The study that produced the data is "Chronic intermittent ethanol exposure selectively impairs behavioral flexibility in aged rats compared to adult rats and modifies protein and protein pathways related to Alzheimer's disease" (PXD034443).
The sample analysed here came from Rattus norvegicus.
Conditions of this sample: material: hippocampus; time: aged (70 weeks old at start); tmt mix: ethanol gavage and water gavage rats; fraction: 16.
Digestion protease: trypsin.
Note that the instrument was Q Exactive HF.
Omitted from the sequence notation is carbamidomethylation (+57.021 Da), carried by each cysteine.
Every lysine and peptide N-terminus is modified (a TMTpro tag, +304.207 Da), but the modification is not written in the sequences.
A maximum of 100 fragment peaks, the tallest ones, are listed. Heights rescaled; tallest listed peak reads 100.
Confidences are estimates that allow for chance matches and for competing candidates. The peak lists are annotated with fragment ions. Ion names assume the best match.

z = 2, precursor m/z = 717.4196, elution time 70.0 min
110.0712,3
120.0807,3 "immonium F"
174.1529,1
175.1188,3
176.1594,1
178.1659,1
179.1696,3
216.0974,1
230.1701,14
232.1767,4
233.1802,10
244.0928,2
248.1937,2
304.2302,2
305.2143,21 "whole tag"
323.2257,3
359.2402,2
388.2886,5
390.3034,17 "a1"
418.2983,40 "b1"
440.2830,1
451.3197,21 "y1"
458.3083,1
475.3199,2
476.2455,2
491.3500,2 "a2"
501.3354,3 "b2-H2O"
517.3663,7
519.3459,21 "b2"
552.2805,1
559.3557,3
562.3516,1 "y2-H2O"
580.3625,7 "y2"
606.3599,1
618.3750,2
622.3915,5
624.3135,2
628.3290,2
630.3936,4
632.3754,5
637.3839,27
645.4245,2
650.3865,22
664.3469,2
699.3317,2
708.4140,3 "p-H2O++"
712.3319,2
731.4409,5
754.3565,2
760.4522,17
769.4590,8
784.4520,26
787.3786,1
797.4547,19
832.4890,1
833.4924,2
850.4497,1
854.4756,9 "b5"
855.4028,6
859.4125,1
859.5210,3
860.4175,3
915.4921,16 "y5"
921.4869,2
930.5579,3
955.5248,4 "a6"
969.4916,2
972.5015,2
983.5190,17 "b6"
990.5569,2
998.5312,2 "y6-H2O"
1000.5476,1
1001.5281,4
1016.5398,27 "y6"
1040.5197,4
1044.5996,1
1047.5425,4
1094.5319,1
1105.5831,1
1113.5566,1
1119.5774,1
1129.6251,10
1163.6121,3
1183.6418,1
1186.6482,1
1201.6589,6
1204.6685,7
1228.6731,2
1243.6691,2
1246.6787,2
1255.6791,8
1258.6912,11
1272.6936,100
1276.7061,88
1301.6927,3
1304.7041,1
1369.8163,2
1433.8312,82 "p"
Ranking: {"LTGFMEK": "medium, 65%"}